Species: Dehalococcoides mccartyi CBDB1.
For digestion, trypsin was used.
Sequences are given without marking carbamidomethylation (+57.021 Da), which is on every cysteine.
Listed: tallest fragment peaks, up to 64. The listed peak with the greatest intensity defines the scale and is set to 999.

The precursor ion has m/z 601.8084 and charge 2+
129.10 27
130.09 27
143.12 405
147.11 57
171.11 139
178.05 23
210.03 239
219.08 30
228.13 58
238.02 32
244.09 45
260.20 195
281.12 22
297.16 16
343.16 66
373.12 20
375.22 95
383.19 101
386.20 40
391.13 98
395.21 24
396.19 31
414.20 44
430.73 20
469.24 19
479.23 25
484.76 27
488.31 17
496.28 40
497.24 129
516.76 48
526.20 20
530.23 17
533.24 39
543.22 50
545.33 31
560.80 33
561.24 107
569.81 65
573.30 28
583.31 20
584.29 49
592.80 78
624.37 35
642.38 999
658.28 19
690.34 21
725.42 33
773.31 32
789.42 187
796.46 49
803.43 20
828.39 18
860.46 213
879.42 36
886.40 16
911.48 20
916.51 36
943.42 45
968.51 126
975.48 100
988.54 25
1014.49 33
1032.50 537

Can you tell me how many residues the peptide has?
The peptide is 12 residues long.

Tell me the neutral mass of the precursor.
1201.602 Da, obtained as 2 × (m/z − 1.00728).

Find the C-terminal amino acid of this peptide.
K, that is, lysine.

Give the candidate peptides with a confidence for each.
GLGDAM(ox)PGLDIK
Confidence: almost certain, 99%

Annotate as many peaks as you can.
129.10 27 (y1-H2O)
130.09 27 (y1-NH3)
143.12 405 (a2)
147.11 57 (y1)
171.11 139 (b2)
178.05 23 (none)
210.03 239 (none)
219.08 30 (internal-AM(ox))
228.13 58 (b3)
238.02 32 (none)
244.09 45 (internal-GDA)
260.20 195 (y2)
281.12 22 (none)
297.16 16 (none)
343.16 66 (b4)
373.12 20 (none)
375.22 95 (y3)
383.19 101 (internal-PGLD)
386.20 40 (y7-H2O^2)
391.13 98 (internal-GDAM(ox))
395.21 24 (y7^2)
396.19 31 (b5-H2O)
414.20 44 (b5)
430.73 20 (y8^2)
469.24 19 (none)
479.23 25 (none)
484.76 27 (y10-CH4SO^2)
488.31 17 (y4)
496.28 40 (internal-PGLDI)
497.24 129 (b6-CH4SO)
516.76 48 (y10^2)
526.20 20 (none)
530.23 17 (none)
533.24 39 (a6)
543.22 50 (b6-H2O)
545.33 31 (y5)
560.80 33 (none)
561.24 107 (b6)
569.81 65 (precursor-CH4SO^2)
573.30 28 (y11^2)
583.31 20 (none)
584.29 49 (none)
592.80 78 (precursor-H2O^2)
624.37 35 (y6-H2O)
642.38 999 (y6)
658.28 19 (b7)
690.34 21 (none)
725.42 33 (y7-CH4SO)
773.31 32 (none)
789.42 187 (y7)
796.46 49 (y8-CH4SO)
803.43 20 (none)
828.39 18 (b9)
860.46 213 (y8)
879.42 36 (b10-CH4SO)
886.40 16 (none)
911.48 20 (y9-CH4SO)
916.51 36 (none)
943.42 45 (b10)
968.51 126 (y10-CH4SO)
975.48 100 (y9)
988.54 25 (none)
1014.49 33 (y10-H2O)
1032.50 537 (y10)